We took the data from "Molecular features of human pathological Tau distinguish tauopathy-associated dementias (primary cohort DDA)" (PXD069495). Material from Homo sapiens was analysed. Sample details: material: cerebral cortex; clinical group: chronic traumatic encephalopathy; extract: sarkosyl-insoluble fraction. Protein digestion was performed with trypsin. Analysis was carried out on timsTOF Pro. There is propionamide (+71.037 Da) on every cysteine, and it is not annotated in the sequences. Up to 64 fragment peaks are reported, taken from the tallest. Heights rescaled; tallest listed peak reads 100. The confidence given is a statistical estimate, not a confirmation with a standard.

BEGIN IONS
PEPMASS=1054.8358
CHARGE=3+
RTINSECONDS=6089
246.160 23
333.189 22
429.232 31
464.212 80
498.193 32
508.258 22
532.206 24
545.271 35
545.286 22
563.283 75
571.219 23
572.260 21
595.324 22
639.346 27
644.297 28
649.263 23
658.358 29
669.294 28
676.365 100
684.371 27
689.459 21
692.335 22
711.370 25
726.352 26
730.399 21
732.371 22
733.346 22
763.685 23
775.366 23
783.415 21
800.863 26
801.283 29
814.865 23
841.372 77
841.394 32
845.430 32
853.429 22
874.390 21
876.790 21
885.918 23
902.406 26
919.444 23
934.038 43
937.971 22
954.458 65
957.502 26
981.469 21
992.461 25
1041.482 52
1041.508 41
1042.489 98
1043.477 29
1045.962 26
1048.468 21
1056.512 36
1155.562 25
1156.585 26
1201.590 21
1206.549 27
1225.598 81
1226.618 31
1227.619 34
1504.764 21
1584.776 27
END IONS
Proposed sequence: FSQTVLGADSEALTDSWEALSLDTEYWK (prob. 0.90)
Mods: none; Molecular formula: C142H208N32O50; Monoisotopic mass: 3161.4717 Da; Precursor mass error: +4.4 ppm; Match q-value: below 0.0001; Precursor neutral mass: 3161.486 Da; Order not fixed by the main ion series: F1-T4, G7-D9, S10-A12, L13-E18, A19-L20, T24-Y26, W27-K28
Peak labels: 333.189 (y2), 429.232 (int(LSLD)), 464.212 (b4), 545.271 (b5-H2O), 563.283 (b5), 658.358 (b6-H2O), 676.365 (b6), 726.352 (y5), 841.372 (y6), 919.444 (b9), 954.458 (y7), 1041.482 (y8), 1206.549 (b12), 1225.598 (y10)